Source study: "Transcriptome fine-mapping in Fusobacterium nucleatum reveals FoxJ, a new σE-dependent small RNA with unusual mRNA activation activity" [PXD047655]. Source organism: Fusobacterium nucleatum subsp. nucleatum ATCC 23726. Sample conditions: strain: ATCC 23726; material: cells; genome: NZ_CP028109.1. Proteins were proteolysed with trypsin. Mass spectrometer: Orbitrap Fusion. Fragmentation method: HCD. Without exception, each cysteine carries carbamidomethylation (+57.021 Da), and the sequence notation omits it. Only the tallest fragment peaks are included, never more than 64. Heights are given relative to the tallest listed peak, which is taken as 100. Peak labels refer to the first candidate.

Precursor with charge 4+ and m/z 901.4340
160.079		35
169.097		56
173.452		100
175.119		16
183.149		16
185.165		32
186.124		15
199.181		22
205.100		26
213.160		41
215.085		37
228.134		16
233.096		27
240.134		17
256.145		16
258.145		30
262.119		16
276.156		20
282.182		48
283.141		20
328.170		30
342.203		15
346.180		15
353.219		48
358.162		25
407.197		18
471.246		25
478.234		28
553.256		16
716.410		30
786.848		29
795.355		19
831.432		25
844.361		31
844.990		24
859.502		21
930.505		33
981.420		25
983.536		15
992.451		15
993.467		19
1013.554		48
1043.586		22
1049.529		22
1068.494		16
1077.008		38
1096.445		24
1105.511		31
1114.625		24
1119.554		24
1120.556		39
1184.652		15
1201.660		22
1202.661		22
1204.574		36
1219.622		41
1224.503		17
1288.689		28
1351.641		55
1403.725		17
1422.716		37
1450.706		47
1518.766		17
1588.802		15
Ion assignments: y2 +EK = 276.156, y3 +M = 407.197, y4 +A = 478.234, y7 +STE = 795.355, y9 +AD = 981.420, y10 +D = 1096.445, y11 +Q = 1224.503, y14^2 +GYK = 786.848, y15^2 +N[+0.9840] = 844.361, y20^2 = 1077.008, b2 +MT = 233.096, b3 +L = 346.180, b9 = 1105.511, b9^2 = 553.256, b10 +V = 1204.574, b11 +F = 1351.641, b12 +V = 1450.706, y2-H2O = 258.145, y20-NH3^2 = 1068.494, b2-H2O = 215.085, b3-H2O = 328.170, a2 = 205.100, a12 = 1422.716, internal PAL = 282.182, internal LLD = 342.203, internal PALA = 353.219
Hits:
1. MTLLDDMREVFVPALALN[+0.9840]GYKQDADSTEAMEK - 90%
PTMs: deamidation on N18
Monoisotopic mass: 3601.6990 Da
Cleavages seen: 15 of 31
Measured neutral mass: 3601.707 Da
Order not fixed by the main ion series: M1-T2, L4-E9, P13-L17, G19-K21, A24-D25, S26-E28, E31-K32